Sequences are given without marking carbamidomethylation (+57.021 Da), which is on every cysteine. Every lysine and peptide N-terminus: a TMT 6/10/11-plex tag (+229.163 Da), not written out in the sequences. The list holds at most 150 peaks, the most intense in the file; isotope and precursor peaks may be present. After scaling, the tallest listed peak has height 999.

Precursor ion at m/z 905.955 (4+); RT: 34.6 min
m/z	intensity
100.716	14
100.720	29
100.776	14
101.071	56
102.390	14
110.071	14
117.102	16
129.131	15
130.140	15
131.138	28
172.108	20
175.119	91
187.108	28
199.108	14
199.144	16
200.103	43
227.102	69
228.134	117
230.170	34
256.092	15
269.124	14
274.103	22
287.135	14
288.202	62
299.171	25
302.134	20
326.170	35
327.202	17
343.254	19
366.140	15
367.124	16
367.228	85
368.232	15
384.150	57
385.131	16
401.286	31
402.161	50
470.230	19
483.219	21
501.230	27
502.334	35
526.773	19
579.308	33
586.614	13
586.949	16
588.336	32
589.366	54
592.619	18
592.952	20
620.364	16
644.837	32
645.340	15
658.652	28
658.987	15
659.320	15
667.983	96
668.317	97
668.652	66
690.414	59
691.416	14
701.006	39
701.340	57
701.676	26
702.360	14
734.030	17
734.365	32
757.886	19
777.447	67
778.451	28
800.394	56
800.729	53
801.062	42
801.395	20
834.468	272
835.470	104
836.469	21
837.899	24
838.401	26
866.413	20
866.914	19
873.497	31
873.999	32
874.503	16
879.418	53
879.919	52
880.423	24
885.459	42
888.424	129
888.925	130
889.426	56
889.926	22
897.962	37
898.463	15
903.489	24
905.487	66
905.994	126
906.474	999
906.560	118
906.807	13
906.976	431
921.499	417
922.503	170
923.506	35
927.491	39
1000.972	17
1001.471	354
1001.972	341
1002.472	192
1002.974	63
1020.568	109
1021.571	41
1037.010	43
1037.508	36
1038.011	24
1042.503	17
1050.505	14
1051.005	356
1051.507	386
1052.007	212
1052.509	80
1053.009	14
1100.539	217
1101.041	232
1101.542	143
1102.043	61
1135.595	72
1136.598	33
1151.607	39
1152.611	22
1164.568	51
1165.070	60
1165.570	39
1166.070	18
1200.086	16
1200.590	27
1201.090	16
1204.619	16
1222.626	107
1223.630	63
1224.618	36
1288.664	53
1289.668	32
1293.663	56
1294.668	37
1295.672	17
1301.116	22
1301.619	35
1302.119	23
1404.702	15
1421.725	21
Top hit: HPDCTVIVHPECTPEVVQASDVSGSTSTIIR 99%
Modifications: only the fixed ones; Calculated monoisotopic mass: 3619.7813 Da; Bond coverage: 25 of 30; Precursor neutral mass: 3619.791 Da; Order not fixed by the main ion series: P2-D3, C4-V6, P10-E11, P14-E15
Peak identities: y1 175.119, y2 288.202, y3 401.286, y4 502.334, y5 589.366, y6 690.414, y7 777.447, y8 834.468, y9 921.499, y10 1020.568, y11 1135.595, y12 1222.626, y13 1293.663, y14 1421.725, b1 367.228, b3 579.308, b6++ 470.230, b7++ 526.773, b8 1151.607, b9 1288.664, b9++ 644.837, b11++ 757.886, b12++ 837.899, b13++ 888.424, b13+++ 592.619, b15++ 1001.471, b15+++ 667.983, b16++ 1051.005, b16+++ 701.006, b17++ 1100.539, b17+++ 734.030, b18++ 1164.568, b19++ 1200.086, b19+++ 800.394, b21++ 1301.116, y9-H2O 903.489, y12-H2O 1204.619, y14-NH3 1404.702, y14-H2O++ 702.360, b13-H2O++ 879.418, int(QA-CO) 172.108, int(VS) 187.108, int(TP) 199.108, int(VV) 199.144, int(QA) 200.103, int(PE) 227.102, int(VQ) 228.134, int(ASD-H2O) 256.092, int(QAS-H2O) 269.124, int(ASD) 274.103, int(QAS) 287.135, int(VQA) 299.171, int(SDV) 302.134, int(PEV) 326.170, int(VVQ) 327.202, int(QASD) 402.161, immonium Q 101.071, immonium H 110.071, cleaved tag 230.170, reporter ion 129.131, reporter ion 130.140, reporter ion 131.138, b1 13C 368.232, b13+++ 13C 592.952, b9++ 13C 645.340, b15+++ 13C 668.317, b15+++ 13C2 668.652, y6 13C 691.416, b16+++ 13C 701.340, b16+++ 13C2 701.676, b17+++ 13C 734.365, y7 13C 778.451, b19+++ 13C 800.729, b19+++ 13C2 801.062, b19+++ 13C3 801.395, y8 13C 835.470, y8 13C2 836.469, b12++ 13C 838.401, b13-H2O++ 13C 879.919, b13-H2O++ 13C2 880.423, b13++ 13C 888.925, b13++ 13C2 889.426, b13++ 13C3 889.926, y9 13C 922.503, y9 13C2 923.506, b15++ 13C 1001.972, b15++ 13C2 1002.472, b15++ 13C3 1002.974, y10 13C 1021.571, b16++ 13C 1051.507, b16++ 13C2 1052.007, b16++ 13C3 1052.509, b17++ 13C 1101.041, b17++ 13C2 1101.542, b17++ 13C3 1102.043, y11 13C 1136.598, b8 13C 1152.611, b18++ 13C 1165.070, b18++ 13C2 1165.570, b18++ 13C3 1166.070, b19++ 13C 1200.590, b19++ 13C2 1201.090, y12 13C 1223.630, b9 13C 1289.668, y13 13C 1294.668, y13 13C2 1295.672, b21++ 13C 1301.619, b21++ 13C2 1302.119
Likely co-fragmented peptide: LMNPQNPPFPQGSR (2+, m/z 906.48): b3 588.336, y8 885.459, b6 927.491, y11 1224.618

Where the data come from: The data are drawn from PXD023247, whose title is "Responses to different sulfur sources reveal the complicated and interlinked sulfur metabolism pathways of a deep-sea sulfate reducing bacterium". Sample source (organism): Oceanidesulfovibrio marinus. Sample conditions: run type: fraction series; strain: CS1; material: cells. Protease used: trypsin. The spectra come from Q Exactive Plus, and fragmentation was by HCD.